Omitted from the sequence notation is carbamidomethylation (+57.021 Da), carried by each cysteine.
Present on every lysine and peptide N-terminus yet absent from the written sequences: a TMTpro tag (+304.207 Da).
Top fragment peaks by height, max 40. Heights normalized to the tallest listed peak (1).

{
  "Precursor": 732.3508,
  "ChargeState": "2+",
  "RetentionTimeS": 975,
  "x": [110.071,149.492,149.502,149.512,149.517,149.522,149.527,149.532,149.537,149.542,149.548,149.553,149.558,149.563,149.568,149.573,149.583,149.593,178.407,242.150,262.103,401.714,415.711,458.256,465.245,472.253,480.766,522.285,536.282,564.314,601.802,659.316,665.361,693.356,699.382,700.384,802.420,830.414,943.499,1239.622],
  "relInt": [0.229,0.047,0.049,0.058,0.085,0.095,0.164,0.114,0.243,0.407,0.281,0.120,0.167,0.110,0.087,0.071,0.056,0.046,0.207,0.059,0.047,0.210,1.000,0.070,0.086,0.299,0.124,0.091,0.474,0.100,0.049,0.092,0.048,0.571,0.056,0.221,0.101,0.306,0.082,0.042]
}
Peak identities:
| m/z | ion |
|---|---|
| 262.103 | y2 +NE |
| 465.245 | b1 +C |
| 564.314 | b2 +V |
| 693.356 | b3 +E |
| 830.414 | b4 +H |
| 415.711 | b4^2 |
| 943.499 | b5 +L |
| 472.253 | b5^2 |
| 536.282 | b6^2 +Q |
| 601.802 | b7^2 +M |
| 665.361 | a3 |
| 802.420 | a4 |
| 242.150 | internal LQ |
| 110.071 | imm(H) |
Sequence: CVEHLQMNE (prob. 99%)
Theoretical neutral mass: 1462.6869 Da
Precursor mass error: +0.1 ppm
Bonds covered: 7 of 8
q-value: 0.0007
Organism: Homo sapiens
Measured neutral mass: 1462.687 Da
Order taken from the database: N8-E9

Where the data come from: The sample material stems from Homo sapiens. Conditions of this sample: strain: HCT116; material: cell lysate; extract: soluble fraction after 48-58 °C heat gradient; multiplexed treatments: water control, O-acetyl-ADP-ribose, ADP-ribose, nicotinamide, NAD, AMP (1 mM each). Enzyme: trypsin. Setup: Orbitrap Fusion Lumos, HCD.